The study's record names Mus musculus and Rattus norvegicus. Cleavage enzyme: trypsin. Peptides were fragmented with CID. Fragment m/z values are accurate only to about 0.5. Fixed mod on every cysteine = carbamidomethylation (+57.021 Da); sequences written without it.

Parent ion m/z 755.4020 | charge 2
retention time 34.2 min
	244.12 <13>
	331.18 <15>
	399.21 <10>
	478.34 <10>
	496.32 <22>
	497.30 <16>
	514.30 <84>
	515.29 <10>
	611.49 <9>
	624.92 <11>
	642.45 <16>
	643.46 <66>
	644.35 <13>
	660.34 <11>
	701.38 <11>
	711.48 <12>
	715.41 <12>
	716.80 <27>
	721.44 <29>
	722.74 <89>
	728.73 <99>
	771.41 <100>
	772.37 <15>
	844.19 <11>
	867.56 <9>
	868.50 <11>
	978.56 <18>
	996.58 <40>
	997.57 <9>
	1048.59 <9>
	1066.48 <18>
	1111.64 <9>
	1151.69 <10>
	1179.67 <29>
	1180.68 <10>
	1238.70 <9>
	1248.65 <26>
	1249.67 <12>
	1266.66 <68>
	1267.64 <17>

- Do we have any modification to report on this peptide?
  No reportable modification.

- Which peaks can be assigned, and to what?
  244.12 -> y(2) +PK, 331.18 -> y(3) +S, 642.45 -> y(6) +PTL, 867.56 -> y(8) +QP, 996.58 -> y(9) +E, 1111.64 -> y(10) +D, 399.21 -> b(3) +RLE, 514.30 -> b(4) +D, 643.46 -> b(5) +E, 771.41 -> b(6) +Q, 868.50 -> b(7) +P, 1066.48 -> b(9) +PT, 1179.67 -> b(10) +L, 1266.66 -> b(11) +S, 721.44 -> y(7)-H2O, 978.56 -> y(9)-H2O, 496.32 -> b(4)-H2O, 1048.59 -> b(9)-H2O, 1248.65 -> b(11)-H2O, 1151.69 -> a(10), 1238.70 -> a(11), 515.29 -> b(4) M+1, 644.35 -> b(5) M+1, 772.37 -> b(6) M+1, 997.57 -> y(9) M+1, 1180.68 -> b(10) M+1, 1267.64 -> b(11) M+1

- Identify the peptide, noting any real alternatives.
  RLEDEQPPTLSPK [0.99]